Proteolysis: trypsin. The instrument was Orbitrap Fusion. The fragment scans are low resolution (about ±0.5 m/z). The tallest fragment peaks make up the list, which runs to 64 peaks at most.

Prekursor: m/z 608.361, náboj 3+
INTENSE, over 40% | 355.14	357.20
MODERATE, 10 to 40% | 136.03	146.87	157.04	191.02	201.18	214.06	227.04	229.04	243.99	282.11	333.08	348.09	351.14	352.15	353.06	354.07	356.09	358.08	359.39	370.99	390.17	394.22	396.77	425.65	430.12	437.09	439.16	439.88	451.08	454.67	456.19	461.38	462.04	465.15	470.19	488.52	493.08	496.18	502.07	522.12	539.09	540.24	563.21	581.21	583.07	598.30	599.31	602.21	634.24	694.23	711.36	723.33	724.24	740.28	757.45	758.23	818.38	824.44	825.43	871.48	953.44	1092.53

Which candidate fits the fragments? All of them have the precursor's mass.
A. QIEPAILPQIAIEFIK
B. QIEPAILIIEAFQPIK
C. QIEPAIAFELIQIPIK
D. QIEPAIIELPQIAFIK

Option C: QIEPAIAFELIQIPIK.

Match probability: 0.99
Labelled peaks: y1 (146.87); a2 (214.06); b3-H2O (353.06); y3 (357.20); y3 iso1 (358.08); b4-NH3 (451.08); y4 (470.19); b5-NH3 (522.12); y5 (598.30); y6 (711.36); b7 (723.33); b7 iso1 (724.24); y7 (824.44); y8 (953.44)